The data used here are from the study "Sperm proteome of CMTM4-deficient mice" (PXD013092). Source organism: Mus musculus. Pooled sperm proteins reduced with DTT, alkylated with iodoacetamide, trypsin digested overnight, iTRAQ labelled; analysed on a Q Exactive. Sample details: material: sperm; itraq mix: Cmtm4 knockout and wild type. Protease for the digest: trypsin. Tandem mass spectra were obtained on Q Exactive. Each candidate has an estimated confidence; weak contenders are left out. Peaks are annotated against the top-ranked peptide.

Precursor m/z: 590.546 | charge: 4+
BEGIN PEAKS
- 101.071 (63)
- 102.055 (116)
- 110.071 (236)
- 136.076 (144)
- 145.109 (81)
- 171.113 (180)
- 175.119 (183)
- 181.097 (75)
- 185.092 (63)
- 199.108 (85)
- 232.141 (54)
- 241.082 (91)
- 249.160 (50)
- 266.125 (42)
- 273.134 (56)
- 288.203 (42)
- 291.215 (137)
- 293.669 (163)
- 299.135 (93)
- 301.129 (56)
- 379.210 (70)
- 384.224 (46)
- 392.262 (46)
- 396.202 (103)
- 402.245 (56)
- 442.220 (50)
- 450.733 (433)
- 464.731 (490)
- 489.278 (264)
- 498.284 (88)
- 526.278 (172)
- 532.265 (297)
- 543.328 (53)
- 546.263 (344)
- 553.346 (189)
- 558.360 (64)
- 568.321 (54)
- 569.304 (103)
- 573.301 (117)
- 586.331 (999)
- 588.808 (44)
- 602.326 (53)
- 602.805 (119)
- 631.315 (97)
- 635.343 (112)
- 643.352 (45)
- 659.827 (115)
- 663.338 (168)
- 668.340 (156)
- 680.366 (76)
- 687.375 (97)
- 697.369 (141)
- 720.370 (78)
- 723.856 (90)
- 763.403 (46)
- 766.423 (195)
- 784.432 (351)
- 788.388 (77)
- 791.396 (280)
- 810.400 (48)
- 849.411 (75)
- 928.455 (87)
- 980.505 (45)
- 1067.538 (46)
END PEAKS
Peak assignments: 101.071 imm. Q, 102.055 imm. E, 110.071 imm. H, 136.076 imm. Y, 145.109 whole tag, 171.113 int LG, 175.119 y1, 181.097 int PT-H2O, 185.092 int PS, 199.108 int PT, 232.141 b1, 266.125 int HQ, 273.134 int HY-CO, 288.203 y2, 293.669 y5 2+, 299.135 int PSN, 301.129 int HY, 379.210 b2, 396.202 b5 2+, 402.245 y3, 464.731 b6 2+, 489.278 y4, 498.284 a3, 526.278 b3, 546.263 b7 2+, 568.321 y5-H2O, 569.304 y5-NH3, 586.331 y5, 602.805 b8 2+, 631.315 b9 2+, 635.343 a4, 659.827 b10 2+, 663.338 b4, 687.375 y6, 723.856 b11 2+, 763.403 a5, 766.423 y7-H2O, 784.432 y7, 791.396 b5, 928.455 b6
Suggested sequence: [+144.1021]-SFFHQHYLGGQEPTPSNIR
Chance of being right: 99%
Other candidates: nothing close
PTMs: an iTRAQ 4-plex tag on the N-terminus
Calculated mass: 2358.1627 Da
Bond coverage: 18 of 18
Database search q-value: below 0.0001
Protein match: Large proline-rich protein BAG6 (Bag6, Q9Z1R2)
Residues: 809-827
Organism: Mus musculus
Residues whose order the peaks leave open: none